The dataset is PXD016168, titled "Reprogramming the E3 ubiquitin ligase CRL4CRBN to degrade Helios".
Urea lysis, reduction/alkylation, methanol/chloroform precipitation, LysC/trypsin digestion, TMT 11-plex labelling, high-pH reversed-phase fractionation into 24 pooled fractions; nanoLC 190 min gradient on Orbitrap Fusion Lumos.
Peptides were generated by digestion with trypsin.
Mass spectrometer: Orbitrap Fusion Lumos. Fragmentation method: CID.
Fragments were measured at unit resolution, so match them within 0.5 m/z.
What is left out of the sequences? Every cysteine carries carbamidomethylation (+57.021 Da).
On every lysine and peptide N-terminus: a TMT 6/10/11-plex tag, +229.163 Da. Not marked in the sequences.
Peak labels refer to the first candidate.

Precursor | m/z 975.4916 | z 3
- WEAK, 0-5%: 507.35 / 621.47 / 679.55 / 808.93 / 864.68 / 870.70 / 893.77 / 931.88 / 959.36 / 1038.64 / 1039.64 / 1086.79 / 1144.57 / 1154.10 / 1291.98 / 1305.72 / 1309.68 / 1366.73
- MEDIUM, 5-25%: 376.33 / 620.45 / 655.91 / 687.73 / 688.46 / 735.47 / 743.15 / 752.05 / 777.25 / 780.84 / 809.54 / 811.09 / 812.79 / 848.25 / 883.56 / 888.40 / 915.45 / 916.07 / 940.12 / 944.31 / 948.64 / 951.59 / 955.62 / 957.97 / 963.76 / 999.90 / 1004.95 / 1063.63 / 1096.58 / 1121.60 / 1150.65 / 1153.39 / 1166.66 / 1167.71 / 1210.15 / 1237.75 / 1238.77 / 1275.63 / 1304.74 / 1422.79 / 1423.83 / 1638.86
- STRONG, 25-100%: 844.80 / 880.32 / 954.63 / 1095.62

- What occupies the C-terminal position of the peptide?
  K (lysine).

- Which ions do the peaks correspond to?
  376.33 = y1; 507.35 = y2; 620.45 = y3; 735.47 = y4; 752.05 = b11^2; 808.93 = b13^2; 844.80 = b14^2; 880.32 = b15^2; 915.45 = b16^2; 944.31 = b17^2; 951.59 = y6; 1004.95 = y18^2; 1038.64 = y7; 1063.63 = b7; 1095.62 = y8; 1096.58 = y8 13C; 1150.65 = b8; 1153.39 = b21^2; 1166.66 = y9; 1167.71 = y9 13C; 1237.75 = y10; 1238.77 = y10 13C; 1422.79 = y13; 1423.83 = y13 13C

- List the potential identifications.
  LLTEMVM(ox)SHSQGGAAAGSSEDLMK
Assignment confidence: 90%
Could also be: LLTEM(ox)VMSHSQGGAAAGSSEDLMK (5%)
These differ only in where the modification sits.

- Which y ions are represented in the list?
  y1, y2, y3, y4, y6, y7, y8, y9, y10, y13 and y18.

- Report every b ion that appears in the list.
  b7, b8, b11, b13, b14, b15, b16, b17 and b21.

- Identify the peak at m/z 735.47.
  You are looking at y4 at m/z 735.47, which corresponds to the last 4 residues (DLMK), charge 1+.

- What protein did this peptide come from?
  ADP-ribosylation factor-binding protein GGA1 (GGA1, Q9UJY5), residues 227 to 250.